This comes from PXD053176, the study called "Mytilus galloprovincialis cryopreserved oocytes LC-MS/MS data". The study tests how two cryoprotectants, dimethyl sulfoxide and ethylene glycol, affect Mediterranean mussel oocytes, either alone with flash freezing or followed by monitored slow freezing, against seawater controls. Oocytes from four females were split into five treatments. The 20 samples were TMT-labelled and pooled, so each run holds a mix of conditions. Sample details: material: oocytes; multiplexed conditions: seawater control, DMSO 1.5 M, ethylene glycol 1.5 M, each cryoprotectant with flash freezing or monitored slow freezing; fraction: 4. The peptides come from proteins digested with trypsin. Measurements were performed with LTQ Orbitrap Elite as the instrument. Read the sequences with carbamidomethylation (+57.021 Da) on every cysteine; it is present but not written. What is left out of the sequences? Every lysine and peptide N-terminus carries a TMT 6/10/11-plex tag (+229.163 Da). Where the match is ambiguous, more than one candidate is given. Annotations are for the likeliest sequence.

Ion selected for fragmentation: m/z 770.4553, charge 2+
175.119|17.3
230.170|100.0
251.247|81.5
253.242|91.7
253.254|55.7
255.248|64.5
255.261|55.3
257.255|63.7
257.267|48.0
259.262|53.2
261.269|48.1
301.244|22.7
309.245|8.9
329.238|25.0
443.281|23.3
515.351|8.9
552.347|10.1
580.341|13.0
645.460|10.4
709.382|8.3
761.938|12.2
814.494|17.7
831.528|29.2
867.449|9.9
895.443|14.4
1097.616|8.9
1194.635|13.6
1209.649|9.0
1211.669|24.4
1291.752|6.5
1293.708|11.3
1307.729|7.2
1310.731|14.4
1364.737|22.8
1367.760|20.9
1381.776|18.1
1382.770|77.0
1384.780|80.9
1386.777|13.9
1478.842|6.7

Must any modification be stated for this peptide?
No reportable modification.

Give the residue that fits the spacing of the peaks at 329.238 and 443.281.
A gap of 114.043 fits asparagine (N), residue mass 114.043.

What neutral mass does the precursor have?
The neutral mass is 1538.896 Da, from (m/z − 1.00728) × 2.

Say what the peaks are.
  175.119 y1
  645.460 y3
  831.528 y5
  1097.616 y7
  1211.669 y8
  329.238 b1
  443.281 b2
  580.341 b3
  709.382 b4
  895.443 b6
  515.351 y2-17
  814.494 y5-17
  1194.635 y8-17
  301.244 a1
  552.347 a3
  867.449 a6
  761.938 p-17(2+)
  230.170 tag ion

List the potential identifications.
VNHEGEIKR
Match confidence: very high
Also possible: nothing close

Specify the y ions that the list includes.
y1, y3, y5, y7 and y8.

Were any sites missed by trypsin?
1, namely after K8.

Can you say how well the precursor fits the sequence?
theoretical_mz=770.4540; error=+1.7 ppm.

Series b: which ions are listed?
b1, b2, b3, b4 and b6.